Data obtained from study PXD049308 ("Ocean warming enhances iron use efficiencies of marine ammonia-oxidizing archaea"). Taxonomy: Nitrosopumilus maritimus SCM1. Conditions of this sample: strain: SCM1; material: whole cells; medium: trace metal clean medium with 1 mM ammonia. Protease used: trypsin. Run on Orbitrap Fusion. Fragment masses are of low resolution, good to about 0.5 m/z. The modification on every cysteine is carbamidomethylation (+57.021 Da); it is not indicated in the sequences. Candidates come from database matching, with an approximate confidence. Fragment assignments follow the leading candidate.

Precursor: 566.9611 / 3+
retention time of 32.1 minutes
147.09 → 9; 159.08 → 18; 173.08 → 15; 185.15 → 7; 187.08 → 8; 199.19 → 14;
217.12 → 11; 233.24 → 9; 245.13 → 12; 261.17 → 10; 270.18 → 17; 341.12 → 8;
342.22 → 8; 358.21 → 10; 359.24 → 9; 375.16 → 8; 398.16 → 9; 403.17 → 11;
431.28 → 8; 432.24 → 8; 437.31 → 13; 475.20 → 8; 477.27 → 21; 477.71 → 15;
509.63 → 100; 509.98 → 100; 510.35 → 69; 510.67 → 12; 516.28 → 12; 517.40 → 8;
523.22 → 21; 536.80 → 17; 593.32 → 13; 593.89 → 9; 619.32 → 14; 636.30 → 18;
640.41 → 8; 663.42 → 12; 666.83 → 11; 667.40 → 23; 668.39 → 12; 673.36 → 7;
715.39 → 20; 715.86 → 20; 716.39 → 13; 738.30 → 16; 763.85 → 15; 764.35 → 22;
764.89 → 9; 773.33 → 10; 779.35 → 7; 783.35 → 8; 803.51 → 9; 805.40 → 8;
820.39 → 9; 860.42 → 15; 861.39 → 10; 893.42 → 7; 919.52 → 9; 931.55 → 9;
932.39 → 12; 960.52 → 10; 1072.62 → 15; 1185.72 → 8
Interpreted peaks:
523.22 → y4
636.30 → y5 +I
773.33 → y6 +H
860.42 → y7 +S
1072.62 → y9 +IV
536.80 → y9^2
1185.72 → y10 +I
593.32 → y10^2
666.83 → y11^2 +F
715.39 → y12^2 +P
763.85 → y13^2 +P
509.63 → y13^3
173.08 → b2 +GD
270.18 → b3 +P
619.32 → y5-NH3
Sequence: GDPPFIIVSHICSTR (confident, 99%)
Elemental formula: C75H119N21O22S | Theoretical neutral mass: 1697.8559 Da | Mass error: +3.3 ppm | Explained intensity: 31% | Bonds covered: 9 of 14 | From protein: Type 2 DNA topoisomerase 6 subunit B (top6B, A9A3P2) | Residues: 510-524 | Organism: Nitrosopumilus maritimus | Observed mass: 1697.861 Da